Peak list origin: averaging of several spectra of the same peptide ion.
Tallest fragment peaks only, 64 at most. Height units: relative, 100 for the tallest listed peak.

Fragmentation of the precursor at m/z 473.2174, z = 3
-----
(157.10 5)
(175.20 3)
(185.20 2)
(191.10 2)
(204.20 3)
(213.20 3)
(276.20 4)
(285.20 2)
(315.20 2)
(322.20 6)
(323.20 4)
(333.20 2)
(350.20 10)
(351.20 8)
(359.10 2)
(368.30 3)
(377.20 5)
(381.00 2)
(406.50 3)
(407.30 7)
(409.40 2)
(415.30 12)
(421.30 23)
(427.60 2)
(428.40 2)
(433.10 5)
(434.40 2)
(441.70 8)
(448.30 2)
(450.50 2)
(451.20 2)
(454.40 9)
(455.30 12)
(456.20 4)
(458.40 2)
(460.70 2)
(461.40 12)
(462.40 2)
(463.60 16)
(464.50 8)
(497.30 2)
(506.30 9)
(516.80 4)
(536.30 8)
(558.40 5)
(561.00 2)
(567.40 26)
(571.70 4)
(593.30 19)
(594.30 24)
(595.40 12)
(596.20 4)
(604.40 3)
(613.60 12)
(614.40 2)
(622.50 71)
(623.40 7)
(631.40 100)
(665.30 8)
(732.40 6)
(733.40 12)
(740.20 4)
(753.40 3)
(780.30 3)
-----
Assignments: 175.20 = y1; 276.20 = y2; 407.30 = y3; 536.30 = y4; 665.30 = y5; 516.80 = y8++; 567.40 = y9++; 631.40 = y10++; 421.30 = y10+++; 454.40 = y11+++; 753.40 = b7; 377.20 = b7++; 441.70 = b8++; 622.50 = b11++; 506.30 = b9++ or b5-NH3
ID: GVQTHTEEEMTR (firm, 99%)
Elemental formula: C56H92N18O23S
Matched intensity: 51%
Protein match: Follistatin-related protein 1 (Fstl1, Q62632)
Organism: Rattus norvegicus

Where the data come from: The material is from Rattus norvegicus. Fragmentation by CID. Fragments were measured at unit resolution, so match them within 0.5 m/z.